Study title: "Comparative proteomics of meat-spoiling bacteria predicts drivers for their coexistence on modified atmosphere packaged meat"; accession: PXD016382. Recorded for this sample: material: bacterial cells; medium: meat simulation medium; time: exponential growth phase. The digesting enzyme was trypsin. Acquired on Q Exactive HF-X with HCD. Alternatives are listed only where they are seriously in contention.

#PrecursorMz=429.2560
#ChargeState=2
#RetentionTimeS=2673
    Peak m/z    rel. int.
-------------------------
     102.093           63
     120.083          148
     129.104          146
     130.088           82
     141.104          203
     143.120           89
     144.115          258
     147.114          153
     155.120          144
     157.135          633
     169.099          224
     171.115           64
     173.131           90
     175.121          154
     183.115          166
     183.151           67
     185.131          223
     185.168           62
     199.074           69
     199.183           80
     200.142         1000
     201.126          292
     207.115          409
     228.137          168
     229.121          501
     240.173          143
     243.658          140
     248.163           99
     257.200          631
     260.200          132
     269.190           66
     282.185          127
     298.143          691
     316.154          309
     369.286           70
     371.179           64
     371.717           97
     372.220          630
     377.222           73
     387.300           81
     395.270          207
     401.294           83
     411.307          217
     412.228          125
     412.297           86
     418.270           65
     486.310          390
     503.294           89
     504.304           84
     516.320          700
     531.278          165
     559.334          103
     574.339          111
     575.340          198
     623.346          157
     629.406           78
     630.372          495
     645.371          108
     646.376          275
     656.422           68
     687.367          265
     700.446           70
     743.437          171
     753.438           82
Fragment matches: 147.114 y1 +K; 260.200 y2 +L; 559.334 y5 +MPA; 630.372 y6 +A; 228.137 b2 +NI; 129.104 y1-H2O; 130.088 y1-NH3; 200.142 a2
Shortlist:
1) NIAMPALK (99%)
Theoretical neutral mass: 856.4841 Da | Explained intensity: 17% | Backbone bonds with an ion: 4 of 7 | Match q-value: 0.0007 | Taxon: Leuconostoc gelidum | Measured neutral mass: 856.497 Da | Stretches of unproven order: N1-I2, M4-A6